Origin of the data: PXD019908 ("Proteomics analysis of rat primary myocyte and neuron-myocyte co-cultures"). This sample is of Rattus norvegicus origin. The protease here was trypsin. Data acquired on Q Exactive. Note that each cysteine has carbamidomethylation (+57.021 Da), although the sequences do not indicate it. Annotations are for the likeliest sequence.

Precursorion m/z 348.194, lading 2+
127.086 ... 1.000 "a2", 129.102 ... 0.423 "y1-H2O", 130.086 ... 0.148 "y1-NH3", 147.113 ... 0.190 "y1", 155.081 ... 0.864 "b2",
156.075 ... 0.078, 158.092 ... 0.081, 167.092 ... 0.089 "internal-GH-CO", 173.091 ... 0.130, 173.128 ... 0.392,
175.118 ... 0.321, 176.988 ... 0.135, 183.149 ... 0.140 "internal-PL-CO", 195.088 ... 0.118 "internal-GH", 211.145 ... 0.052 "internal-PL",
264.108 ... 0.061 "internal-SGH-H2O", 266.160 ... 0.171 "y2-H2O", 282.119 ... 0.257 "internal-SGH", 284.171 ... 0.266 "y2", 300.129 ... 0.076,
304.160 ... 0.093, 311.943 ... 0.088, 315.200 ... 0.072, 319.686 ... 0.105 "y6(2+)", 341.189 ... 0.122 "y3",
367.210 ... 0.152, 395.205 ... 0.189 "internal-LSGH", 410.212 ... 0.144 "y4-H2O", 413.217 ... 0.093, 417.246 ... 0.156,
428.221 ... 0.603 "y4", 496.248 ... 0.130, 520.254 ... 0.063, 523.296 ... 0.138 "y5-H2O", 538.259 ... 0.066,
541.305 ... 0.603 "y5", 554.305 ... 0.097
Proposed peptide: GPLSGHK
P(correct): 99%
Competing matches: n/a
Mods: none; Chemical formula: C30H50N10O9; Calculated mass: 694.3762 Da; Backbone bonds with an ion: 6 of 6; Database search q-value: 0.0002; Protein match: Elongation factor G, mitochondrial (Gfm1, Q07803); Position in protein: 597-603; Species: Rattus norvegicus; Measured neutral mass: 694.373 Da; Residues the ladder does not order: none